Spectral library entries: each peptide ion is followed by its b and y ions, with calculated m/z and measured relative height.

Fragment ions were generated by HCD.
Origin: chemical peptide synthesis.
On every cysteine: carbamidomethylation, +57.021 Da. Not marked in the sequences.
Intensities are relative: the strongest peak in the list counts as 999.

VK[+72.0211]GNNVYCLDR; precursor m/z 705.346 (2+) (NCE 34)
175.119 = 999 y1+
290.146 = 201 y2+
300.192 = 781 b2+
357.213 = 216 b3+
403.230 = 235 y3+
471.256 = 63 b4+
585.299 = 157 b5+
1110.500 = 433 y9+

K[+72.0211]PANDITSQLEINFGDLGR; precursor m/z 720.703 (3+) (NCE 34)
175.119 = 999 y1+
345.224 = 217 y3+
517.273 = 243 y5+
664.341 = 394 y6+
778.384 = 492 y7+
891.468 = 285 y8+
1020.511 = 186 y9+
1027.505 = 130 b9+

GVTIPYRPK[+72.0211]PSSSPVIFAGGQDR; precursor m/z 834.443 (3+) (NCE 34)
157.097 = 89 b2+
175.119 = 110 y1+
258.145 = 254 b3+
266.627 = 4 y5++
290.146 = 6 y2+
371.229 = 19 b4+
375.680 = 4 y7++
418.204 = 4 y3+
475.226 = 27 y4+
530.283 = 12 y10++
532.247 = 158 y5+
603.284 = 147 y6+
709.357 = 4 y14++
721.886 = 3 b13++
750.353 = 258 y7+
770.412 = 5 b14++
787.446 = 14 b7+
819.946 = 4 b15++
857.942 = 7 y16++
863.437 = 186 y8+
935.992 = 12 y17++
962.505 = 54 y9+
1017.524 = 33 y18++
1059.558 = 192 y10+
1066.050 = 999 y19++
1084.615 = 47 b9+
1122.592 = 64 y20++
1146.590 = 35 y11+
1164.105 = 4 b22++
1173.116 = 92 y21++
1233.622 = 18 y12+
1320.654 = 13 y13+
1355.732 = 18 b12+
1417.707 = 53 y14+
1442.764 = 62 b13+
1638.885 = 9 b15+
1714.876 = 31 y16+
1751.969 = 4 b16+

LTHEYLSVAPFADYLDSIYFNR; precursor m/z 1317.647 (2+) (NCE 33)
175.119 = 206 y1+
215.139 = 52 b2+
289.162 = 44 y2+
352.198 = 518 b3+
436.230 = 78 y3+
481.241 = 893 b4+
599.294 = 204 y4+
644.304 = 814 b5+
712.378 = 80 y5+
757.388 = 353 b6+
799.410 = 999 y6+
844.420 = 211 b7+
914.437 = 82 y7+
943.488 = 94 b8+
1014.525 = 176 b9+
1027.521 = 89 y8+
1190.584 = 602 y9+
1305.611 = 95 y10+
1376.648 = 102 y11+
1523.717 = 80 y12+
1620.769 = 920 y13+
1691.806 = 666 y14+
1790.875 = 193 y15+
1877.907 = 306 y16+
1990.991 = 132 y17+

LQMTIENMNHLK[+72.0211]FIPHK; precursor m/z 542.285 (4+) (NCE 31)
147.113 = 73 y1+
191.116 = 2 y3++
242.150 = 999 b2+
247.658 = 6 y4++
281.169 = 1 y6+++
284.172 = 19 y2+
373.190 = 19 b3+
381.224 = 149 y3+
421.250 = 3 y6++
446.245 = 6 y10+++
474.238 = 34 b4+
494.309 = 30 y4+
546.322 = 10 y8++
587.322 = 26 b5+
598.650 = 6 y14+++
603.343 = 31 y9++
641.377 = 30 y5+
663.321 = 5 b11++
668.863 = 7 y10++
674.010 = 15 b16+++
716.365 = 5 b6+
725.885 = 42 y11++
790.406 = 69 y12++
830.408 = 6 b7+
841.493 = 22 y6+
846.948 = 28 y13++
897.472 = 14 y14++
1091.636 = 15 y8+
1205.679 = 2 y9+

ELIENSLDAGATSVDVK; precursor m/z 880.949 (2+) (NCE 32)
147.113 = 203 y1+
243.134 = 999 b2+
246.181 = 100 y2+
356.218 = 103 b3+
361.208 = 246 y3+
460.277 = 82 y4+
547.309 = 171 y5+
599.304 = 115 b5+
648.356 = 100 y6+
719.393 = 65 y7+
776.415 = 312 y8+
816.428 = 14 y16++
847.452 = 316 y9+
962.479 = 508 y10+
1042.505 = 17 b10+
1075.563 = 166 y11+
1162.595 = 164 y12+
1276.638 = 125 y13+
1405.681 = 194 y14+
1518.765 = 6 y15+

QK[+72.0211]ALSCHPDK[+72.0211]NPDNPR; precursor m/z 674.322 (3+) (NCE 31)
175.119 = 476 y1+
257.155 = 96 b4++
272.172 = 366 y2+
299.651 = 59 y5++
300.671 = 34 b5++
329.182 = 348 b2+
386.215 = 461 y3+
400.219 = 236 b3+
456.730 = 28 y7++
501.242 = 86 y4+
562.770 = 181 y9++
598.294 = 591 y5+
655.314 = 17 b10++
712.337 = 287 y6+
875.397 = 999 b14++
912.453 = 246 y7+
923.923 = 30 b15++
1027.480 = 73 y8+
1124.533 = 951 y9+

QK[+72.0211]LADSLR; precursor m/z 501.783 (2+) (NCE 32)
175.119 = 637 y1+
281.153 = 4 y5++
288.203 = 99 y2+
329.182 = 128 b2+
337.695 = 7 y6++
375.235 = 559 y3+
437.753 = 23 y7++
442.266 = 58 b3+
490.262 = 375 y4+
561.299 = 920 y5+
628.330 = 32 b5+
674.383 = 999 y6+
715.362 = 19 b6+
874.499 = 134 y7+

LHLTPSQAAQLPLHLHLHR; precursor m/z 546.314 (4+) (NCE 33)
175.119 = 386 y1+
251.150 = 407 b2+
281.671 = 57 b5++
312.178 = 145 y2+
325.187 = 54 b6++
338.206 = 37 y5++
341.538 = 60 y8+++
364.234 = 276 b3+
389.216 = 146 b7++
406.736 = 392 y6++
424.735 = 190 b8++
425.262 = 125 y3+
463.278 = 90 y7++
465.282 = 631 b4+
503.284 = 96 b14+++
511.804 = 999 y8++
562.321 = 330 y4+
568.346 = 306 y9++
624.360 = 367 b17+++
632.375 = 157 y10++
649.367 = 118 b6+
667.894 = 352 y11++
675.405 = 340 y5+
703.412 = 388 y12++
767.442 = 40 y13++
777.425 = 302 b7+
812.464 = 250 y6+
848.462 = 209 b8+
879.494 = 50 b16++
925.548 = 91 y7+
1022.601 = 693 y8+
1047.558 = 83 b10+
1135.685 = 63 y9+

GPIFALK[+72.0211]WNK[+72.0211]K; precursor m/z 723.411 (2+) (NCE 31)
147.113 = 375 y1+
155.081 = 999 b2+
268.166 = 471 b3+
347.229 = 258 y2+
424.237 = 101 y5++
461.272 = 171 y3+
480.779 = 85 y6++
486.271 = 21 b5+
516.298 = 18 y7++
599.355 = 47 b6+
647.351 = 350 y4+
847.467 = 347 y5+
960.551 = 163 y6+
1031.588 = 202 y7+
1178.657 = 427 y8+
1291.741 = 49 y9+

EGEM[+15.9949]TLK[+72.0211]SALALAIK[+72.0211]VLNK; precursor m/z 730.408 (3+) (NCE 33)
131.081 = 64 y2++
147.113 = 999 y1+
261.156 = 592 y2+
374.240 = 460 y3+
393.758 = 149 y6++
439.202 = 217 b7++
473.308 = 560 y4+
482.718 = 86 b8++
574.779 = 272 b10++
610.297 = 182 b11++
673.424 = 737 y5+
677.281 = 154 b6+
786.508 = 852 y6+
857.545 = 934 y7+
877.397 = 197 b7+
964.429 = 111 b8+
970.630 = 529 y8+
1035.466 = 386 b9+
1041.667 = 379 y9+
1148.550 = 131 b10+
1154.751 = 108 y10+
1219.588 = 155 b11+

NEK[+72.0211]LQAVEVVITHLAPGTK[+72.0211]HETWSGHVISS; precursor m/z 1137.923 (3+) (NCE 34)
244.093 = 111 b2+
300.161 = 45 y6++
444.209 = 999 b3+
542.288 = 25 b9++
542.293 = 25 y5+
557.293 = 143 b4+
599.315 = 32 y6+
685.352 = 41 b5+
686.347 = 54 y7+
847.910 = 32 y15++
872.426 = 24 y8+
973.474 = 30 y9+
984.500 = 17 b8+
1008.500 = 20 y18++
1102.516 = 34 y10+
1165.100 = 27 y21++
1239.575 = 45 y11+
1270.671 = 22 b22++
1279.156 = 35 y23++
1364.209 = 33 y25++
1428.238 = 19 y26++
1435.738 = 21 b25++
1484.780 = 22 y27++
1533.827 = 24 b13+
1646.911 = 32 b14+
1694.813 = 191 y15+
1765.850 = 90 y16+
1878.934 = 25 y17+

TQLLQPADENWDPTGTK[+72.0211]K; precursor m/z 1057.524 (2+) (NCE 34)
147.113 = 296 y1+
230.114 = 939 b2+
343.198 = 749 b3+
456.282 = 180 b4+
703.398 = 999 y6+
818.425 = 288 y7+
1247.590 = 145 y10+
1530.707 = 364 y13+